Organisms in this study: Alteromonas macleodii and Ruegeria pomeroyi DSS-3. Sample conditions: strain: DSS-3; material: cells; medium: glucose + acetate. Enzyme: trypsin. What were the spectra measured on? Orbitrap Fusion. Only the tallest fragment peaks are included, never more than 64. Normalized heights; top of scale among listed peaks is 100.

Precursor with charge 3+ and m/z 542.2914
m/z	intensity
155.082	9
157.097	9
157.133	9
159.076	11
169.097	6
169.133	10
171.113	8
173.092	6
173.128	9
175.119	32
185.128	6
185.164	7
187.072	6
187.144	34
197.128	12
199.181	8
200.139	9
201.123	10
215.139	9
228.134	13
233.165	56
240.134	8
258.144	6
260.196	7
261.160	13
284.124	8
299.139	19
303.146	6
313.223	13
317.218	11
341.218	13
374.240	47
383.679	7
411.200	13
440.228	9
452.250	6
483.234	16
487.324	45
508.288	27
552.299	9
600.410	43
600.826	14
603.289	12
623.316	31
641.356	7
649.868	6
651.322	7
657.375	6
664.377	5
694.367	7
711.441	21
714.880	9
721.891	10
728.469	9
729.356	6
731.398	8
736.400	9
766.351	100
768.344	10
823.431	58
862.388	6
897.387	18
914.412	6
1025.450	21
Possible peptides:
#1 YYRPADMQLLGGIK, probable, 90%
Formula: C74H117N19O20S
Calculated monoisotopic mass: 1623.8443 Da
Error: +5.0 ppm
Matched intensity: 44%
Bonds covered: 11 of 13
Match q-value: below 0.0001
Source protein: Transcriptional regulator, MerR family (SPO2496, Q5LQJ3)
Location: 46-59
Taxon: Ruegeria pomeroyi
Measured neutral mass: 1623.852 Da
Residues the ladder does not order: P4-A5, I13-K14
Peak labels:
* 260.196 = y(2)
* 317.218 = y(3)
* 374.240 = y(4)
* 487.324 = y(5)
* 600.410 = y(6)
* 728.469 = y(7)
* 649.868 = y(12)²⁺
* 731.398 = y(13)²⁺
* 483.234 = b(3)
* 651.322 = b(5)
* 766.351 = b(6)
* 383.679 = b(6)²⁺
* 897.387 = b(7)
* 1025.450 = b(8)
* 711.441 = y(7)-NH3
* 641.356 = y(12)-NH3²⁺
* 299.139 = a(2)
* 228.134 = internal LGG
* 284.124 = internal PAD
* 341.218 = internal LLGG
* 440.228 = internal RPAD